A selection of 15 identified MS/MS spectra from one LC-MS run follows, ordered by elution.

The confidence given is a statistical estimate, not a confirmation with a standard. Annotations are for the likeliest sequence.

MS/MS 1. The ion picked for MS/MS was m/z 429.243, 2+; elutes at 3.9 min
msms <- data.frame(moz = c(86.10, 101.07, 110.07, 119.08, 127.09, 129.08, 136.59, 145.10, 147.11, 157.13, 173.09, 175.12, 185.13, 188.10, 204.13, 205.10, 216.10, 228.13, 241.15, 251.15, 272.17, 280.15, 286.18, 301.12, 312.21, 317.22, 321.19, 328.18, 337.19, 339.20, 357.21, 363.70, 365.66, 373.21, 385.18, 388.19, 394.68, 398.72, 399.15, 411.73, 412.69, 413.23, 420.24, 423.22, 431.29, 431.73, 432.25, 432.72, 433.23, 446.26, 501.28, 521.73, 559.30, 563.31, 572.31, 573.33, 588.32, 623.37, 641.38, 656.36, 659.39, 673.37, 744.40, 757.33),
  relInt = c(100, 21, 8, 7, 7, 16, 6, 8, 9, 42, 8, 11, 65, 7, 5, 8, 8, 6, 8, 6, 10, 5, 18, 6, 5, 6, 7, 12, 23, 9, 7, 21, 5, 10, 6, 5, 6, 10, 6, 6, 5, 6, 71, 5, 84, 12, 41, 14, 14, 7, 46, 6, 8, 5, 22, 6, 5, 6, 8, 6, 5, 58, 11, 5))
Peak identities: {"175.12": "y1+", "272.17": "y2+", "501.28": "y4+", "572.31": "y5+", "673.37": "y6+", "337.19": "y6++", "744.40": "y7+", "185.13": "b2+", "286.18": "b3+", "357.21": "b4+", "328.18": "y6-H2O++", "363.70": "y7-H2O++", "339.20": "b4-H2O+", "157.13": "a2+", "420.24": "prec-H2O++", "173.09": "int(AT)", "86.10": "imm(L/I)", "101.07": "imm(Q)"}
Likeliest peptide: LATAQTPR 99%
Monoisotopic mass: 856.4767 Da | Explained intensity: 56% | Source protein: Carbonic anhydrase (cynT, Q88RM9) | Residues: 47-54 | Residues the ladder does not order: Q5-T6

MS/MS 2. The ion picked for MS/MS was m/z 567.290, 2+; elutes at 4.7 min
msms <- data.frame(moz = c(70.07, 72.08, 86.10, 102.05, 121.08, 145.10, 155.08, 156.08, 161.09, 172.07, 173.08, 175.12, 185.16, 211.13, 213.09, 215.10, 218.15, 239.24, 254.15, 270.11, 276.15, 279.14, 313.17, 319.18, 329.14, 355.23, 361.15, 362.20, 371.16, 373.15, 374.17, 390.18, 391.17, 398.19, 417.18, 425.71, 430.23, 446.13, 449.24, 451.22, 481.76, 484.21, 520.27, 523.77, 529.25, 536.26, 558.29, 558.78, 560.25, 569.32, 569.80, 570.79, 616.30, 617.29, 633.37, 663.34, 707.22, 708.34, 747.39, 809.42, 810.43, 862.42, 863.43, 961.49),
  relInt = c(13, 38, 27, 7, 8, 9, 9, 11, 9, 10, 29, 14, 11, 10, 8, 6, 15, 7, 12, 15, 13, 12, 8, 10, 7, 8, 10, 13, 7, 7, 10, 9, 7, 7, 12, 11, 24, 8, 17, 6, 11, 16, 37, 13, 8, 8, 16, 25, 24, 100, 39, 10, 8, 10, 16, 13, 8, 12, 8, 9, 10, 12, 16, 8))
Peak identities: {"362.20": "y3+", "449.24": "y4+", "520.27": "y5+", "633.37": "y6+", "747.39": "y7+", "862.42": "y8+", "961.49": "y9+", "155.08": "b2-H2O+", "254.15": "b3-H2O+", "484.21": "b5-NH3+", "145.10": "a2+", "558.29": "prec-H2O++", "558.78": "prec-NH3++", "72.08": "imm(V)", "86.10": "imm(L/I)"}
Likeliest peptide: ATVDNIASSQK 99%
Monoisotopic mass: 1132.5724 Da | Explained intensity: 29% | Source protein: Dipeptidase (PP_0308, Q88R26) | Residues: 49-59 | Residues the ladder does not order: A1-T2, S9-K11

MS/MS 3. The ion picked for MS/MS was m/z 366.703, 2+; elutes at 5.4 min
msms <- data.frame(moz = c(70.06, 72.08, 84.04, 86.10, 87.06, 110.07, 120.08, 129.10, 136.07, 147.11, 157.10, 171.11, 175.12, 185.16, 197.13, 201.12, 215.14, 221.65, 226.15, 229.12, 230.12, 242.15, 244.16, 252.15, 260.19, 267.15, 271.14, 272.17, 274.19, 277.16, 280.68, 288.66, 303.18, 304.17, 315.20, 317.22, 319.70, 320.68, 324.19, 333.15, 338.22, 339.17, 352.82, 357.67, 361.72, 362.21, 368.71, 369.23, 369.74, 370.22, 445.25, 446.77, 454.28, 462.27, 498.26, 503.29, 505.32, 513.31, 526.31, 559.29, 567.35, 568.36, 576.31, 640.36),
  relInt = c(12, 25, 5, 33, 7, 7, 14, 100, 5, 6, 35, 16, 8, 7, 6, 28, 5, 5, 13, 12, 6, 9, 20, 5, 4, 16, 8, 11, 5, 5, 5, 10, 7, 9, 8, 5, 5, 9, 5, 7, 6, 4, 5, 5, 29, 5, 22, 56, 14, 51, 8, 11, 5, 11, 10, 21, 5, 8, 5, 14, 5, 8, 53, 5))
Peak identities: {"147.11": "y1+", "244.16": "y2+", "315.20": "y3+", "462.27": "y4+", "576.31": "y5+", "288.66": "y5++", "157.10": "b2+", "271.14": "b3+", "226.15": "y2-H2O+", "559.29": "y5-NH3+", "129.10": "a2+", "333.15": "int(NFA)", "70.06": "imm(P)", "72.08": "imm(V)", "87.06": "imm(N)", "120.08": "imm(F)"}
Likeliest peptide: GVNFAPK 98%
Monoisotopic mass: 731.3966 Da | Explained intensity: 39% | Source protein: Succinate dehydrogenase flavoprotein subunit (sdhA, Q88FA7) | Residues: 572-578 | Residues the ladder does not order: G1-V2

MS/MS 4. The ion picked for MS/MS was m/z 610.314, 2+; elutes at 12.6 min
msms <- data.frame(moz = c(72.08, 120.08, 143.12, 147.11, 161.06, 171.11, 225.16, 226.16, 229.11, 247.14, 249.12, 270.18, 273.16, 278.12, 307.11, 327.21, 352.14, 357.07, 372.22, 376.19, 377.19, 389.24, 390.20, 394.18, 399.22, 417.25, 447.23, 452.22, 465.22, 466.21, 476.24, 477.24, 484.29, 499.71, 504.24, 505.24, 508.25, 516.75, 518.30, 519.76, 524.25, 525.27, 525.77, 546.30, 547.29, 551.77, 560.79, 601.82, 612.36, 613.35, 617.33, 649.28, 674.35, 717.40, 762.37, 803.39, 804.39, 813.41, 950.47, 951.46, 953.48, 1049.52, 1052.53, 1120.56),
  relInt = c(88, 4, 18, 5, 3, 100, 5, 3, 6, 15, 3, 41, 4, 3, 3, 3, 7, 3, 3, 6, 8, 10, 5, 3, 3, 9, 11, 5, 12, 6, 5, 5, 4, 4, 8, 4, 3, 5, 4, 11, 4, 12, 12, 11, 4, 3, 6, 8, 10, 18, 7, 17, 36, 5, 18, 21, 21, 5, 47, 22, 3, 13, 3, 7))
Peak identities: {"147.11": "y1+", "390.20": "y4+", "504.24": "y5+", "617.33": "y6+", "674.35": "y7+", "803.39": "y8+", "950.47": "y9+", "1049.52": "y10+", "525.27": "y10++", "1120.56": "y11+", "560.79": "y11++", "171.11": "b2+", "270.18": "b3+", "417.25": "b4+", "546.30": "b5+", "516.75": "y10-NH3++", "813.41": "b8-NH3+", "143.12": "a2+", "518.30": "a5+", "247.14": "int(VF)", "376.19": "int(VFE)", "447.23": "int(AVFE)", "72.08": "imm(V)", "120.08": "imm(F)", "525.77": "y10++ M+1", "804.39": "y8+ M+1"}
Likeliest peptide: VAVFEGLNAGDK 99%
Monoisotopic mass: 1218.6245 Da | Explained intensity: 68% | Source protein: Branched-chain amino acids ABC transporter-periplasmic leucine binding subunit (livK, Q88NR4) | Residues: 192-203 | Residues the ladder does not order: A9-D11

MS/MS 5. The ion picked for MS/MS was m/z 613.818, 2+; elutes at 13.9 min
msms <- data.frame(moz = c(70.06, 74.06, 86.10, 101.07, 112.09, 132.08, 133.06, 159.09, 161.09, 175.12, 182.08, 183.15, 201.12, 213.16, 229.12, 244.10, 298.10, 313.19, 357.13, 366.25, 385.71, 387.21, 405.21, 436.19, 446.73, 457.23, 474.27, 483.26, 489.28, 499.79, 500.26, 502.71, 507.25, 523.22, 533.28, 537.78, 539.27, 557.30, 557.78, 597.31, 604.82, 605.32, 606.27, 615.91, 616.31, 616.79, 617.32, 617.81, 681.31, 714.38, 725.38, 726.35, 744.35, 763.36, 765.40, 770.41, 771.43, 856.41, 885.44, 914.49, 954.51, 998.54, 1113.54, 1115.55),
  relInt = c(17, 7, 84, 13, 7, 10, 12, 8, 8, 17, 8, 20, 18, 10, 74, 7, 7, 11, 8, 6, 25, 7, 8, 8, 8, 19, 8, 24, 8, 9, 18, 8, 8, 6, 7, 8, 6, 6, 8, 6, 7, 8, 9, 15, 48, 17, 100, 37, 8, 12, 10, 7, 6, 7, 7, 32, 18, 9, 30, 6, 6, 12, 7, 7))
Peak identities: {"175.12": "y1+", "770.41": "y6+", "385.71": "y6++", "885.44": "y7+", "998.54": "y8+", "1113.54": "y9+", "229.12": "b2+", "457.23": "b4+", "201.12": "a2+", "604.82": "prec-H2O++", "605.32": "prec-NH3++", "70.06": "imm(P)", "86.10": "imm(L/I)", "101.07": "imm(Q)", "112.09": "imm(R-NH3)"}
Likeliest peptide: IDIDPQQLER 99%
Monoisotopic mass: 1225.6303 Da | Explained intensity: 38% | Source protein: NAD-specific glutamate dehydrogenase (gdhB, Q88L55) | Residues: 477-486 | Residues the ladder does not order: P5-E9

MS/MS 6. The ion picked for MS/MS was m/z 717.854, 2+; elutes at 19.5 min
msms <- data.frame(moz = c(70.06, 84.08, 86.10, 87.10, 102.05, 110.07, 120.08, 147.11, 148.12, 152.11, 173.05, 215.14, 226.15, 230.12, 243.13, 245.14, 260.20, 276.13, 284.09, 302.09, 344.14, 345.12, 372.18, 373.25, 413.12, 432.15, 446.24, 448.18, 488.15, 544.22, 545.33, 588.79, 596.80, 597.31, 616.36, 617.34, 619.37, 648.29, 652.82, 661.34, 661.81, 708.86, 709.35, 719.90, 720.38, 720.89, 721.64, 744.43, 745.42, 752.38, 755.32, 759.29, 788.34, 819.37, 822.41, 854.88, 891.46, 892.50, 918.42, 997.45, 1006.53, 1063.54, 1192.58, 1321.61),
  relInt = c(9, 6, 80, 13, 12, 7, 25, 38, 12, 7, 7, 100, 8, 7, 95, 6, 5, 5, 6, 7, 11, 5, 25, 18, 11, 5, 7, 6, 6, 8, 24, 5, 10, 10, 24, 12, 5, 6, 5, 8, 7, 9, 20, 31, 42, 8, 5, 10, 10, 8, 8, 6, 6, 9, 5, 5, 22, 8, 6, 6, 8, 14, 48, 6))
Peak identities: {"147.11": "y1+", "260.20": "y2+", "545.33": "y5+", "616.36": "y6+", "744.43": "y7+", "1006.53": "y9+", "1063.54": "y10+", "1192.58": "y11+", "596.80": "y11++", "1321.61": "y12+", "243.13": "b2+", "372.18": "b3+", "544.22": "b5+", "215.14": "a2+", "708.86": "prec-H2O++", "709.35": "prec-NH3++", "173.05": "int(GD)", "448.18": "int(GDFQ)", "86.10": "imm(L/I)", "102.05": "imm(E)", "120.08": "imm(F)", "87.10": "imm(L/I) M+1"}
Likeliest peptide: LEEGDFQAGDLIK 99%
Monoisotopic mass: 1433.7038 Da | Explained intensity: 60% | Source protein: Large ribosomal subunit protein uL3 (rplC, Q88QN5) | Residues: 85-97 | Residues the ladder does not order: G9-L11

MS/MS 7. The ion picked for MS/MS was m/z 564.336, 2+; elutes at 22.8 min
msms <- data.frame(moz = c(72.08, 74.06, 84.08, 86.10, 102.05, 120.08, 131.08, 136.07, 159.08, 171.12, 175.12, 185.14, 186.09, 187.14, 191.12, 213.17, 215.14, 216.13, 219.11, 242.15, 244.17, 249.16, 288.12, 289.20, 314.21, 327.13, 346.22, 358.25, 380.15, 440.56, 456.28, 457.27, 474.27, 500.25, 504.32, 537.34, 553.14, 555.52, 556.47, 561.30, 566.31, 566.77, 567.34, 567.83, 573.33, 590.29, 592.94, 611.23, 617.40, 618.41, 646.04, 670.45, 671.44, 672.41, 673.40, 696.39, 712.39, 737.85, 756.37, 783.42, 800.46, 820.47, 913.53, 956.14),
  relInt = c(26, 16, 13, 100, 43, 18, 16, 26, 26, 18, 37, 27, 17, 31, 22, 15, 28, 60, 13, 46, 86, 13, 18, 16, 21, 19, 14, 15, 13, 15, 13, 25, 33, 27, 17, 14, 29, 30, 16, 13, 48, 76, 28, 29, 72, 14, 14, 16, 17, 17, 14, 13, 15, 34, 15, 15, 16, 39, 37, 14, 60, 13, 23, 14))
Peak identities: {"175.12": "y1+", "474.27": "y4+", "573.33": "y5+", "672.41": "y6+", "800.46": "y7+", "913.53": "y8+", "457.27": "y8++", "215.14": "b2+", "456.28": "b4+", "783.42": "y7-NH3+", "537.34": "b5-H2O+", "187.14": "a2+", "72.08": "imm(V)", "74.06": "imm(T)", "86.10": "imm(L/I)", "102.05": "imm(E)"}
Likeliest peptide: LTLQVVEAVR 99%
Monoisotopic mass: 1126.6710 Da | Explained intensity: 34% | Source protein: Xenobiotic reductase (PP_1478, Q88MU0) | Residues: 209-218 | Residues the ladder does not order: L1-T2, E7-V9

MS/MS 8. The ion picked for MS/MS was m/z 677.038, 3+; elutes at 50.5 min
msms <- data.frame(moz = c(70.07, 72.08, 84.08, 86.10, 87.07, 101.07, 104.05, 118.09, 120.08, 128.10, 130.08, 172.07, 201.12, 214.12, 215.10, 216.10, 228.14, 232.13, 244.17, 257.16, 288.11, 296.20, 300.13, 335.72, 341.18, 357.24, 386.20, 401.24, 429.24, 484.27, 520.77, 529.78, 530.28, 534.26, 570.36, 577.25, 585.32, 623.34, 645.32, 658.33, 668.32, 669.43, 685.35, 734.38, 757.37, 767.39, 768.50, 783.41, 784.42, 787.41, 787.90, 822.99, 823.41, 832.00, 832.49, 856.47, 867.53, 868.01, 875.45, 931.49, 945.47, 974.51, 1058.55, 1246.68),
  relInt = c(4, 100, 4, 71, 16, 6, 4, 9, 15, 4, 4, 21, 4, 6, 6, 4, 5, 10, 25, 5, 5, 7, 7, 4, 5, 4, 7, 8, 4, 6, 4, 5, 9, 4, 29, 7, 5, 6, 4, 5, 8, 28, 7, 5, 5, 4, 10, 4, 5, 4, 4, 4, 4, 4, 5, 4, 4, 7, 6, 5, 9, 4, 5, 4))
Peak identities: {"244.17": "y2+", "357.24": "y3+", "570.36": "y6+", "669.43": "y7+", "768.50": "y8+", "623.34": "y12++", "172.07": "b2+", "386.20": "b4+", "685.35": "b7+", "784.42": "b8+", "931.49": "b9+", "130.08": "y1-NH3+", "668.32": "b7-NH3+", "767.39": "b8-NH3+", "257.16": "a3+", "70.07": "imm(P)", "72.08": "imm(V)", "84.08": "imm(K-NH3)", "86.10": "imm(L/I)", "120.08": "imm(F)"}
Likeliest peptide: GNITEGLVFSNEVVGGVIPK 90%
Monoisotopic mass: 2028.0892 Da | Explained intensity: 60% | Source protein: Elongation factor G 1 (fusA, Q88QN8) | Residues: 540-559 | Residues the ladder does not order: G1-N2, I3-T4, E5-L7, S10-E12, G15-V17, P19-K20
Probably co-isolated: VTLSTTMGPGLVIDQSSLNV [z=3] - y1+ 118.09, b2+ 201.12, y2+ 232.13, b4+ 401.24, b7+ 734.38, y8+ 875.45, b10+ 945.47, y9+ 974.51, b11+ 1058.55

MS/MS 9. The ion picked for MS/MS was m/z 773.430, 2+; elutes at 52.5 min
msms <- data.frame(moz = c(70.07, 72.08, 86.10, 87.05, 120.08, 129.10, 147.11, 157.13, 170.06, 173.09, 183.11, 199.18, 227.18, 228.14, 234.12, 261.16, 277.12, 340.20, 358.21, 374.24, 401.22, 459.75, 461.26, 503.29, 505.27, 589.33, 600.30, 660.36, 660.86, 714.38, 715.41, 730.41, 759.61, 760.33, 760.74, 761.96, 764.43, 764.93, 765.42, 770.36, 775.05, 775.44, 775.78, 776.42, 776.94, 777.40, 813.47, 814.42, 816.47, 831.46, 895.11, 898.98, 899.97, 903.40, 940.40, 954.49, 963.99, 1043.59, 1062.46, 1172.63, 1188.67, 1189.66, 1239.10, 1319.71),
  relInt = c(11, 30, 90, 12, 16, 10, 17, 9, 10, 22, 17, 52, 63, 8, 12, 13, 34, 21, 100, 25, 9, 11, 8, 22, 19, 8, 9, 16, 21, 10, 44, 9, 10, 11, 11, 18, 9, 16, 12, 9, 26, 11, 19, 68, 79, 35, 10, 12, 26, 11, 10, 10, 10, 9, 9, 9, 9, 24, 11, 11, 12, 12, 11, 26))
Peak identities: {"147.11": "y1+", "261.16": "y2+", "358.21": "y3+", "505.27": "y4+", "715.41": "y6+", "816.47": "y7+", "1043.59": "y9+", "1172.63": "y10+", "1319.71": "y11+", "660.36": "y11++", "227.18": "b2+", "374.24": "b3+", "503.29": "b4+", "730.41": "b6+", "831.46": "b7+", "1188.67": "b10+", "129.10": "y1-H2O+", "340.20": "y3-H2O+", "600.30": "b5-NH3+", "814.42": "b7-NH3+", "199.18": "a2+", "764.43": "prec-H2O++", "764.93": "prec-NH3++", "70.07": "imm(P)", "86.10": "imm(L/I)", "120.08": "imm(F)", "660.86": "y11++ M+1", "1189.66": "b10+ M+1"}
Likeliest peptide: ILFENLTPLFPNK 99%
Monoisotopic mass: 1544.8603 Da | Explained intensity: 54% | Source protein: Transcription termination factor Rho (rho, Q88CG7) | Residues: 131-143 | Residues the ladder does not order: N5-L6, P8-L9

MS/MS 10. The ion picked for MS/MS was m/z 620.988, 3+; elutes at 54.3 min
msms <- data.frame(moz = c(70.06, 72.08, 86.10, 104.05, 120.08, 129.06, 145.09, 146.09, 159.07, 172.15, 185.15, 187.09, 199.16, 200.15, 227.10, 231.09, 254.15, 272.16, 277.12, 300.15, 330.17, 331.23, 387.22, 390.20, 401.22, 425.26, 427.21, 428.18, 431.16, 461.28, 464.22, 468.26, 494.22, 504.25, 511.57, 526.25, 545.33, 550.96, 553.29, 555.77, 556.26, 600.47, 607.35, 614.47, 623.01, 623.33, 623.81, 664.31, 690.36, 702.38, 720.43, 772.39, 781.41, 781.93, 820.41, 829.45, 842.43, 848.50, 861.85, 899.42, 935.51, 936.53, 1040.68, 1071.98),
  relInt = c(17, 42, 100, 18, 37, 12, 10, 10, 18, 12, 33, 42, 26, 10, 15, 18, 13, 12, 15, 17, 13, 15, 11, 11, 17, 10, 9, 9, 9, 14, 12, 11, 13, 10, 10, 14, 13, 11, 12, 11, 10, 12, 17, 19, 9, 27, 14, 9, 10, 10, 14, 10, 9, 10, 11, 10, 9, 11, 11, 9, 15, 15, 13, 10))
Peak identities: {"331.23": "y3+", "607.35": "y5+", "720.43": "y6+", "848.50": "y8+", "935.51": "y9+", "468.26": "y9++", "781.41": "y15++", "300.15": "b3+", "526.25": "b5+", "772.39": "y15-H2O++", "159.07": "a2+", "272.16": "a3+", "330.17": "int(EVT)", "390.20": "int(LFE)", "556.26": "int(PEVTE)", "70.06": "imm(P)", "72.08": "imm(V)", "86.10": "imm(L/I)", "120.08": "imm(F)"}
Likeliest peptide: ADLPEVTEASGALFEALK 90%
Monoisotopic mass: 1859.9517 Da | Explained intensity: 39% | Source protein: Arginine biosynthesis bifunctional protein ArgJ (argJ, P59612) | Residues: 240-257 | Residues the ladder does not order: A1-L3, P4-E5, V6-A9, G11-A12, F14-E15, A16-K18

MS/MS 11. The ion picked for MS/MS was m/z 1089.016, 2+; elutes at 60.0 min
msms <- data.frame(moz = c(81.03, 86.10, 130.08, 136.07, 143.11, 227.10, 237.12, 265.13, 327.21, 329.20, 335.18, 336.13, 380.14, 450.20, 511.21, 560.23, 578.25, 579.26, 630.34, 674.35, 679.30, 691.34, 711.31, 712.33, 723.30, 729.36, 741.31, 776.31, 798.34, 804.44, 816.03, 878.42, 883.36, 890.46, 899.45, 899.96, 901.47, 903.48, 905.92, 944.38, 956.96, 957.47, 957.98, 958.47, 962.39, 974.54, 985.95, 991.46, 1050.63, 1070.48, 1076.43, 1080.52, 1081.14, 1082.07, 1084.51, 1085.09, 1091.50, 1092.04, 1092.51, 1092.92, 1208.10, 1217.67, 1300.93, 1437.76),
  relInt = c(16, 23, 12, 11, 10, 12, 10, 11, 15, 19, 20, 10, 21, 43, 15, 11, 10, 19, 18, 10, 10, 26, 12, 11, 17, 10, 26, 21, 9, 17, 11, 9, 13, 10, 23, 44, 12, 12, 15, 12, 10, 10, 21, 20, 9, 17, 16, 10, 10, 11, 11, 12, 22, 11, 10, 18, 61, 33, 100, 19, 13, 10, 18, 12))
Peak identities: {"335.18": "y3+", "450.20": "y4+", "691.34": "y6+", "804.44": "y7+", "903.48": "y8+", "974.54": "y9+", "899.45": "y16++", "956.96": "y17++", "380.14": "b3+", "578.25": "b5+", "741.31": "b6+", "798.34": "b7+", "130.08": "y1-NH3+", "890.46": "y16-H2O++", "560.23": "b5-H2O+", "723.30": "b6-H2O+", "237.12": "a2+", "1080.52": "prec-NH3++", "86.10": "imm(L/I)", "136.07": "imm(Y)", "899.96": "y16++ M+1"}
Likeliest peptide: TYDPTYGYELAVIIQDGMK 99%
Monoisotopic mass: 2176.0398 Da | Explained intensity: 34% | Source protein: Pyruvate dehydrogenase E1 component (aceE, Q88QZ5) | Residues: 650-668 | Residues the ladder does not order: T1-Y2, P4-T5, Y8-L10, I14-Q15, G17-K19

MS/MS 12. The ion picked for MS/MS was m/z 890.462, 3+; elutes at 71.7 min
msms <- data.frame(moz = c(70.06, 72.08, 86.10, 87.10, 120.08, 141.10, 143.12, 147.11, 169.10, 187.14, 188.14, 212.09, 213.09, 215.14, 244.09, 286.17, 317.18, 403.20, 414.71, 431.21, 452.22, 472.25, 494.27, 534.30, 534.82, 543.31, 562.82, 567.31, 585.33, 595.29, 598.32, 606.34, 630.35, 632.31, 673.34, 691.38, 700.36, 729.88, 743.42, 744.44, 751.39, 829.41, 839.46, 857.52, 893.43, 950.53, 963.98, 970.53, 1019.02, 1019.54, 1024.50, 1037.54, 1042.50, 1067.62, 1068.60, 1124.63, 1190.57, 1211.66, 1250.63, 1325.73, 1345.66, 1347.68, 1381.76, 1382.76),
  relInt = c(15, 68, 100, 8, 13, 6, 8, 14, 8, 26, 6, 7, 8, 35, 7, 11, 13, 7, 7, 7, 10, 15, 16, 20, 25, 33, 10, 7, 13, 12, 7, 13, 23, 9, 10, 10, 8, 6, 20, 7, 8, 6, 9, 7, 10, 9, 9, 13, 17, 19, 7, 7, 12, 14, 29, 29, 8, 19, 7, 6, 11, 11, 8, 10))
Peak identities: {"147.11": "y1+", "543.31": "y5+", "630.35": "y6+", "743.42": "y7+", "1067.62": "y10+", "534.30": "y10++", "1124.63": "y11+", "562.82": "y11++", "1211.66": "y12+", "606.34": "y12++", "1381.76": "y14+", "691.38": "y14++", "215.14": "b2+", "286.17": "b3+", "585.33": "b6+", "700.36": "b7+", "1042.50": "b11+", "1345.66": "b14+", "567.31": "b6-H2O+", "1024.50": "b11-H2O+", "187.14": "a2+", "244.09": "int(DGA)", "70.06": "imm(P)", "72.08": "imm(V)", "86.10": "imm(L/I)", "120.08": "imm(F)", "87.10": "imm(L/I) M+1", "1382.76": "y14+ M+1"}
Likeliest peptide: TLADALDGADVFVGLSGPNLLSPEGLK 99%
Monoisotopic mass: 2668.3960 Da | Explained intensity: 60% | Source protein: NADP-dependent malic enzyme (maeB, Q88CU5) | Residues: 246-272 | Residues the ladder does not order: T1-L2, D4-L6, G8-V11, F12-V13, P18-L20, P23-L26

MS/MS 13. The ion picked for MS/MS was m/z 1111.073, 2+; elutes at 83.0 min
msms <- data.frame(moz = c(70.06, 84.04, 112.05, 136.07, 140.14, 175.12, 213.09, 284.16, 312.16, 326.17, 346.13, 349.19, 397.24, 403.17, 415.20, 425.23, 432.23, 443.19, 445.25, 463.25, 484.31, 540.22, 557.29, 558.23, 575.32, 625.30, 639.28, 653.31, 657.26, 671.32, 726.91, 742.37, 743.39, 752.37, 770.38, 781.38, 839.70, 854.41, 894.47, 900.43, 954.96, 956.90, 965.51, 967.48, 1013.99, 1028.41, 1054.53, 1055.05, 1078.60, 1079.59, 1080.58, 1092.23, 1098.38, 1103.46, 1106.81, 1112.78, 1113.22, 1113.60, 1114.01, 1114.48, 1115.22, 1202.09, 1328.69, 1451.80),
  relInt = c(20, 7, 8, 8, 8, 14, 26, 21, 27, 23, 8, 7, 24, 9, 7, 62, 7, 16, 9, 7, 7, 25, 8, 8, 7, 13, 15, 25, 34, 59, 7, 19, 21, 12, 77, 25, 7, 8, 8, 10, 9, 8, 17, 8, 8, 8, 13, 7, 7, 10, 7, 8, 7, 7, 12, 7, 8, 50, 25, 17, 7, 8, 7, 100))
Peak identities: {"175.12": "y1+", "781.38": "y6+", "894.47": "y7+", "965.51": "y8+", "1078.60": "y9+", "1451.80": "y12+", "1054.53": "y18++", "326.17": "b3+", "671.32": "b6+", "770.38": "b7+", "752.37": "b7-H2O+", "312.16": "int(PDV)", "70.06": "imm(P)", "84.04": "imm(Q-NH3)", "136.07": "imm(Y)"}
Likeliest peptide: LPDVMDVPYLLAIQLDSYR 99%
Monoisotopic mass: 2220.1500 Da | Explained intensity: 39% | Source protein: DNA-directed RNA polymerase subunit beta (rpoB, Q88QP2) | Residues: 18-36 | Residues the ladder does not order: P2-D3, V4-D6, P8-L10, Q14-Y18

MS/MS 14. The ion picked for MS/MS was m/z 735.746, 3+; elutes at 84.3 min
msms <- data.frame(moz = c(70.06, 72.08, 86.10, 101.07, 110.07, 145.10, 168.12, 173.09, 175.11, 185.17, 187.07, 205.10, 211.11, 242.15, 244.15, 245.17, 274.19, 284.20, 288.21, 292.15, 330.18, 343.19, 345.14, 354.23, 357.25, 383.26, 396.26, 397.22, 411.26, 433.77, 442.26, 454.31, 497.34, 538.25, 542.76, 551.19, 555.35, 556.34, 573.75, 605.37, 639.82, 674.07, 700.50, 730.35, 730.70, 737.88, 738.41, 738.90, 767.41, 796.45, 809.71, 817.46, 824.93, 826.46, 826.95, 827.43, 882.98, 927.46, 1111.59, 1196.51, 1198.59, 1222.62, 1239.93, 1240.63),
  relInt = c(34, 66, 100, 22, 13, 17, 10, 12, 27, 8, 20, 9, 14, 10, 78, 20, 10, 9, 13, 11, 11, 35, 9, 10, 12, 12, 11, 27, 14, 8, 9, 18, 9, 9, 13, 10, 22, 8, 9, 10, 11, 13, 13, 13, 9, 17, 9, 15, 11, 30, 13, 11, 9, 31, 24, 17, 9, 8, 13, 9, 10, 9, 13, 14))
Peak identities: {"357.25": "y3+", "454.31": "y4+", "284.20": "y5++", "796.45": "y7+", "1111.59": "y10+", "1240.63": "y11+", "173.09": "b2+", "442.26": "b5+", "555.35": "b6+", "1222.62": "y11-H2O+", "145.10": "a2+", "383.26": "int(VGLL)", "411.26": "int(PTIV)", "70.06": "imm(P)", "72.08": "imm(V)", "86.10": "imm(L/I)"}
Likeliest peptide: ATVGLLPTIVEDSLNDLPIPK 90%
Monoisotopic mass: 2204.2304 Da | Explained intensity: 36% | Source protein: Glycine--tRNA ligase beta subunit (glyS, Q88RR9) | Residues: 122-142 | Residues the ladder does not order: A1-T2, V3-L5, P7-V10, D12-L14, N15-D16, I19-K21

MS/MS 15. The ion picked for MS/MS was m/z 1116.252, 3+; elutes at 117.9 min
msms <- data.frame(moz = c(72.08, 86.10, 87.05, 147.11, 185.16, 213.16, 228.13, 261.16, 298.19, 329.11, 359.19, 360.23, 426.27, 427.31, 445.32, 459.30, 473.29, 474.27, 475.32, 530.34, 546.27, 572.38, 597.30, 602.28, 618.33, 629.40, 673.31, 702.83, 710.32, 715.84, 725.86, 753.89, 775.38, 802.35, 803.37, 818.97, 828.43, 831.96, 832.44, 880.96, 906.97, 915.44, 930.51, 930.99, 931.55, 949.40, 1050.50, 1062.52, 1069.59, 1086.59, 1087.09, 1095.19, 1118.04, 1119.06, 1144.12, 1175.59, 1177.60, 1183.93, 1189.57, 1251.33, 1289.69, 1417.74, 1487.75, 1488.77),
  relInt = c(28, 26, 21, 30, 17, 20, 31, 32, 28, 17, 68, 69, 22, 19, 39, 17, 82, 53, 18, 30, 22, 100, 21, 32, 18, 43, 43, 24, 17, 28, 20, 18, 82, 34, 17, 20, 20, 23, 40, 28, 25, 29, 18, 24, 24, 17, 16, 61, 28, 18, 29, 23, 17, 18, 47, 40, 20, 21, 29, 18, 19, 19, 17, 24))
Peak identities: {"147.11": "y1+", "359.19": "y3+", "602.28": "y5+", "673.31": "y6+", "802.35": "y7+", "915.44": "y8+", "1062.52": "y9+", "1175.59": "y10+", "1487.75": "y13+", "213.16": "b2+", "360.23": "b3+", "572.38": "b5+", "629.40": "b6+", "1069.59": "b10+", "185.16": "a2+", "72.08": "imm(V)", "86.10": "imm(L/I)", "87.05": "imm(N)", "1488.77": "y13+ M+1"}
Likeliest peptide: VIFLVGPVEDYMANLVVAQLLFLEAENPDK 90%
Monoisotopic mass: 3345.7571 Da | Explained intensity: 38% | Source protein: ATP-dependent Clp protease proteolytic subunit (clpP, Q88KJ0) | Residues: 45-74 | Residues the ladder does not order: V1-I2, L4-V5, P7-D10, Y11-V17, A18-L20, E26-N27, P28-D29

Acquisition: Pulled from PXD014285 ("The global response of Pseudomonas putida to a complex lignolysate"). The sample derives from Pseudomonas putida KT2440. Sample conditions: strain: KT2440; material: cell pellet; time: 10 hours. The digestion used trypsin. Acquisition was done on 6550 iFunnel Q-TOF LC/MS.